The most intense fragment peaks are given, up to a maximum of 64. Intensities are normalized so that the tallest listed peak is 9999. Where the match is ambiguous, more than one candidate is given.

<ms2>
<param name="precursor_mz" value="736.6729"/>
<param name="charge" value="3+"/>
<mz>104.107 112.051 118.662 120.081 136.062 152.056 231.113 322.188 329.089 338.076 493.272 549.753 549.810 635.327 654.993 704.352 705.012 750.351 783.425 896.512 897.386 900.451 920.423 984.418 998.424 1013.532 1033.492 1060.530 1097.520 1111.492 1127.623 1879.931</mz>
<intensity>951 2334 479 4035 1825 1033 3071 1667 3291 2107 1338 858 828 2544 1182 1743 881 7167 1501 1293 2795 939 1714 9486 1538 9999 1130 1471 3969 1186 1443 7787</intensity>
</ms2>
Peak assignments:
322.188: y2
635.327: y5
750.351: y6
897.386: y7
984.418: y8
1097.520: y9
1879.931: y16
329.089: b2
998.424: b8
1111.492: b9
920.423: y8-CH4SO
231.113: b2-H3PO4
900.451: b8-H3PO4
1013.532: b9-H3PO4
120.081: imm. F
Putative peptide: FT[Phospho]PTDKDLLLSM[Oxidation]DQGQFR
Confidence: fairly high, 90%
Modifications: phosphorylation on T2 and oxidation on M12
Chemical formula: C93H147N24O34PS
Explained intensity: 73%
Bond coverage: 8 of 17
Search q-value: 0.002
Residues the ladder does not order: F1-T2, P3-L8, Q14-Q16, F17-R18

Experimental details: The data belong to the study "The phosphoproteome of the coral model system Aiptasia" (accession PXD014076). The sample under study is from Exaiptasia diaphana. Conditions of this sample: material: whole anemones; extract: TiO2 phosphopeptide enrichment after high pH fractionation. Peptides were produced with trypsin as the protease. Fragment m/z values are singly charged equivalents where a charge could be assigned, and as recorded otherwise.